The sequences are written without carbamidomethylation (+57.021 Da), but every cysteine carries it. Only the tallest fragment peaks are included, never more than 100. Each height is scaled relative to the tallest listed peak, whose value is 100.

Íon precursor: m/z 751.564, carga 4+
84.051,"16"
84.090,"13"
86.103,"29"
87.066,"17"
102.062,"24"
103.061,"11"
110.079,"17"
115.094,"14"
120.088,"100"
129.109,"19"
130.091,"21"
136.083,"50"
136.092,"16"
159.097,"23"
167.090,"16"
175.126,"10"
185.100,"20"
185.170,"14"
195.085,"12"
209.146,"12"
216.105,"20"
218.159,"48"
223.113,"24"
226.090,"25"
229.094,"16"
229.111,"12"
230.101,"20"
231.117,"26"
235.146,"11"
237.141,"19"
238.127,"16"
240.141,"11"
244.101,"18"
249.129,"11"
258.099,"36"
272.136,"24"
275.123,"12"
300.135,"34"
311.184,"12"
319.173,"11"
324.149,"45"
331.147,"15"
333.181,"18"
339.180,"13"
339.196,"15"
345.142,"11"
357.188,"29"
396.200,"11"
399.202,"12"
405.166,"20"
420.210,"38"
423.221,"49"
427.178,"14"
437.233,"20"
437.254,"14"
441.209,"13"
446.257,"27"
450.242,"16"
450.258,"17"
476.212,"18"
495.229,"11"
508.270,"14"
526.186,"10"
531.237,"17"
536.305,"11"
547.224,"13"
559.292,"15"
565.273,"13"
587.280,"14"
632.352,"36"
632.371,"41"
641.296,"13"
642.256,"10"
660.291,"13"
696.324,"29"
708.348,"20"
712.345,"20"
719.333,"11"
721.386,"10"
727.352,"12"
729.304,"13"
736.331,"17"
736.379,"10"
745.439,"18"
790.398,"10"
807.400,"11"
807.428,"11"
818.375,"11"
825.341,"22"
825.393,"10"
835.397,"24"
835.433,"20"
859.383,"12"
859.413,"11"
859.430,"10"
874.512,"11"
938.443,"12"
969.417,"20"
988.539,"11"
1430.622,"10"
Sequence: NPNCGLYSYSDTNSPCWQFFDQFR [90%]
Calculated monoisotopic mass: 3002.2388 Da; Explained intensity: 4%; Bond coverage: 6 of 23; From protein: TonB-dependent receptor family protein (F7218_04630, A0A7K1P0Z6); Residues: 382-405; Organism: Helicobacter pylori; Order not fixed by the main ion series: N1-S14, P15-C16, W17-Q18, Q22-R24
Annotation:
- y(3), 450.242
- y(4), 565.273
- y(8)²⁺, 587.280
- y(5), 712.345
- y(6), 859.413
- y(10), 1430.622
Probable second peptide in the scan: GGNAIWHVPCFAAFPSATENELSVLDAK, 4+, precursor 751.11. Ions: b(3) 229.094, b(4) 300.135, y(3) 333.181, y(4) 446.257, y(6) 632.371, y(7) 745.439, b(8) 835.433, y(9) 988.539

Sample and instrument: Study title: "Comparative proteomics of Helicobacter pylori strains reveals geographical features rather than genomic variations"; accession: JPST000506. Experimental condition: organism: Helicobacter pylori. Digestion was done with trypsin.